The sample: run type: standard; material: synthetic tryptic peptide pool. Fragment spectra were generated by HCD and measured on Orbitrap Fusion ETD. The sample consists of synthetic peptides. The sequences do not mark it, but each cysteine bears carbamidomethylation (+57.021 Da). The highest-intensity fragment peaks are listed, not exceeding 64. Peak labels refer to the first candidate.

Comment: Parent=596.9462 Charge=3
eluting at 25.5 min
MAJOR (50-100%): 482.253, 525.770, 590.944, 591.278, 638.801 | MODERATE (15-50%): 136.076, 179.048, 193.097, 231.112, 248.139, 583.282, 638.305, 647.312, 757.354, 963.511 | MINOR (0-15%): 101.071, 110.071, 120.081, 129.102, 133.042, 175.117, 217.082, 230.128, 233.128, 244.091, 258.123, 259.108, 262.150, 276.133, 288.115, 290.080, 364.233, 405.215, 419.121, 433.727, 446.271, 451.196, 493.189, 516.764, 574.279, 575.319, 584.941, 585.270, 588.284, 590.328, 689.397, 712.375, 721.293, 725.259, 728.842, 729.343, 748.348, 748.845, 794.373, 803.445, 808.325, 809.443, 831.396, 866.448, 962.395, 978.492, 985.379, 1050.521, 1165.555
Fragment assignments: 175.117 -> y1 +R, 262.150 -> y2 +S, 446.271 -> y4 +AL, 575.319 -> y5 +E, 712.375 -> y6 +H, 405.215 -> y7(2+) +P, 866.448 -> y8 +G, 433.727 -> y8(2+), 482.253 -> y9(2+) +P, 1050.521 -> y10 +S, 525.770 -> y10(2+), 1165.555 -> y11 +D, 583.282 -> y11(2+), 647.312 -> y12(2+) +Q, 728.842 -> y13(2+) +Y, 757.354 -> y14(2+) +G, 276.133 -> b2 +QF, 516.764 -> y10-18(2+), 574.279 -> y11-18(2+), 638.305 -> y12-18(2+), 638.801 -> y12-17(2+), 748.348 -> y14-18(2+), 748.845 -> y14-17(2+), 258.123 -> b2-18, 259.108 -> b2-17, 721.293 -> b6-18, 808.325 -> b7-18, 962.395 -> b9-18, 101.071 -> a1, 248.139 -> a2, 590.944 -> p-18(3+), 591.278 -> p-17(3+), 244.091 -> int. QD, 110.071 -> H immonium, 120.081 -> F immonium, 136.076 -> Y immonium, 729.343 -> y13(2+) isotope
Match: QFGYQDSPGPHEALSR
Reliability: 0.99
Alternative assignments: none close
Mods: none
Molecular formula: C78H113N23O26
Bond coverage: 13 of 15
Neutral mass: 1787.817 Da
Residues the ladder does not order: Q1-F2, A13-L14